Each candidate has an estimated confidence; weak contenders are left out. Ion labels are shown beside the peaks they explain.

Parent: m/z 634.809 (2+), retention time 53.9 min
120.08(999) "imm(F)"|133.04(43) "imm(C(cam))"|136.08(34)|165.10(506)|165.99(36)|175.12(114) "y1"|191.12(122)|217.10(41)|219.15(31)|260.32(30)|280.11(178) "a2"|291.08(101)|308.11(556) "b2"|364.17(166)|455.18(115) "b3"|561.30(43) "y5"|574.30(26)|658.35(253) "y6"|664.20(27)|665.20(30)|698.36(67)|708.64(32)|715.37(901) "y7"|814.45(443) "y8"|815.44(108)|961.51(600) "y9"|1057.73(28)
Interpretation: FC(cam)FVGPSLGER - confident, 99%
Monoisotopic mass: 1267.6019 Da | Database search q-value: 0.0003 | From protein: Glycosyltransferase (PV946_10305, A0AAP3YEC3) | Residues: 198-208 | Measured neutral mass: 1267.603 Da | Stretches of unproven order: F1-C2, S7-E10

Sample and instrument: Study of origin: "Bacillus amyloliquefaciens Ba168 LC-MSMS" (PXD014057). The specimen is from Bacillus amyloliquefaciens. Shotgun proteomic profiling of the secreted proteins of the biocontrol strain Bacillus amyloliquefaciens Ba168 to identify antimicrobial proteins active against apple blue mold (Penicillium expansum). A single culture supernatant protein sample was analysed; no comparative groups. Sample details: strain: Ba168 (CGMCC 6462); material: culture supernatant proteins; medium: inorganic nitrogen medium (glucose, ammonium sulfate); time: 72 h; extract: ammonium sulfate precipitate, tryptic digest. Protease used: trypsin. Instrument: Q Exactive.